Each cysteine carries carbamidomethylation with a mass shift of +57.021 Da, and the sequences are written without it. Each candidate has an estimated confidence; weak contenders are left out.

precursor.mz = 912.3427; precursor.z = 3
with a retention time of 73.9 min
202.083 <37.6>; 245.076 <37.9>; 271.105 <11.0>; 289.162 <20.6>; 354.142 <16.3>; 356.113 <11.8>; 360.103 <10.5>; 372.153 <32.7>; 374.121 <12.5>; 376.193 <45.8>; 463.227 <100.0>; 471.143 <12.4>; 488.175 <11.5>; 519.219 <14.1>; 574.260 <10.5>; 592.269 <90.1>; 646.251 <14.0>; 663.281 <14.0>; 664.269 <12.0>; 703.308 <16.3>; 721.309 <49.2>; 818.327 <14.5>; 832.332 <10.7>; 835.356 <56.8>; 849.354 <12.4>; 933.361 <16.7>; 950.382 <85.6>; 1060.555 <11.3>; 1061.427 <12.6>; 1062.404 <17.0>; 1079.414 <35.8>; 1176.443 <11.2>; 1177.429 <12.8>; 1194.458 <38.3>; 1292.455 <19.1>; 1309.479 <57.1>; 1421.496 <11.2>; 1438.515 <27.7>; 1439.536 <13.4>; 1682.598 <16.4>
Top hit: NSSTFGSWGEDEEDDEDNEESSNR
Confidence: 0.99
Alternative assignments: none in contention
Molecular formula: C107H151N31O54 | Theoretical neutral mass: 2734.0023 Da | Precursor error: +1.5 ppm | Intensity explained: 92% | Backbone bonds with an ion: 13 of 23 | Protein match: Vitellogenin domain-containing protein (RvY_01091-1, A0A1D1UL60) | Taxon: Ramazzottius varieornatus | Observed mass: 2734.006 Da | Order taken from the database: N1-S2, S3-E10, D11-E12, N23-R24
Peaks accounted for: 463.23 y4, 592.27 y5, 950.38 y8, 1309.48 y11, 835.36 y7, 721.31 y6, 376.19 y3, 1194.46 y10, 245.08 int ED, 202.08 b2, 1079.41 y9, 372.15 b4-H2O, 1438.52 y12, 289.16 y2, 1292.46 y11-NH3, 1062.40 y9-NH3, 933.36 y8-NH3, 1682.60 y14, 703.31 y6-H2O, 818.33 y7-NH3, 519.22 b5-H2O, 663.28 b7-H2O, 1177.43 y10-NH3, 1061.43 y9-H2O, 374.12 int EDE, 849.35 b8-H2O, 664.27 b7-NH3, 488.18 int WGED, 1176.44 y10-H2O, 1421.50 y12-NH3, 271.11 b3-H2O, 360.10 int EDD, 574.26 y5-H2O

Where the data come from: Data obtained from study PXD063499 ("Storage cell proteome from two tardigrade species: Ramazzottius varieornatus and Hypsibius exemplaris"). Species in the dataset: Ramazzottius varieornatus and Hypsibius exemplaris. Sample details: material: storage cells; treatment: starved 48 h. The protease here was trypsin. MS instrument: Orbitrap Exploris 480 | fragmentation: HCD.